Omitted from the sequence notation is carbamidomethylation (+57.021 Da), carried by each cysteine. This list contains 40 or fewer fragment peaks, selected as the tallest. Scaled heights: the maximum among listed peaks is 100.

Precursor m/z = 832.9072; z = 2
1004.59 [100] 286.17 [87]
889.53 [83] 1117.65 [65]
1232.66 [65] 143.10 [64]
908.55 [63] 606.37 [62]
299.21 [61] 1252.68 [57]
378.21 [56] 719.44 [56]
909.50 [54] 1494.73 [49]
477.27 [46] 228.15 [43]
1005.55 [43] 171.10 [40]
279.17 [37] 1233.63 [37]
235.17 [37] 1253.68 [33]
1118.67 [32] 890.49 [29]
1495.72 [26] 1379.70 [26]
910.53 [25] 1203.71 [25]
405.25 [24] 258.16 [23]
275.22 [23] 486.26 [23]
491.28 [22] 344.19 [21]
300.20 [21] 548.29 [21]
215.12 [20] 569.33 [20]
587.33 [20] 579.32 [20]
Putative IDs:
* AVDFDLDGLIESDQK	0.99
Modifications: none
Chemical formula: C72H113N17O28
Theoretical neutral mass: 1663.7941 Da
Share of listed intensity explained: 60%
Bond coverage: 10 of 14
Source protein: Serine--tRNA ligase (serS, A9A4V3)
Species: Nitrosopumilus maritimus
Precursor neutral mass: 1663.800 Da
Residues whose order the peaks leave open: A1-V2, G8-L9, S12-D13, Q14-K15
Fragment annotation: 143.10 a2; 171.10 b2; 258.16 a3 or y2-NH3; 275.22 y2; 286.17 b3; 405.25 a4; 477.27 y4; 548.29 b5; 606.37 y5; 719.44 y6; 889.53 y8; 890.49 y8 13C; 1004.59 y9; 1005.55 y9 13C; 1117.65 y10; 1118.67 y10 13C; 1232.66 y11; 1233.63 y11 13C; 1379.70 y12; 1494.73 y13; 1495.72 y13 13C

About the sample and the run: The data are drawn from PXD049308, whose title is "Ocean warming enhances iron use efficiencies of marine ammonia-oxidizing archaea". Origin (species): Nitrosopumilus maritimus SCM1. Recorded for this sample: strain: SCM1; material: whole cells; medium: trace metal clean medium with 1 mM ammonia. Protease: trypsin. MS/MS acquired on Orbitrap Fusion. MS2 resolution: low (0.5 m/z tolerance).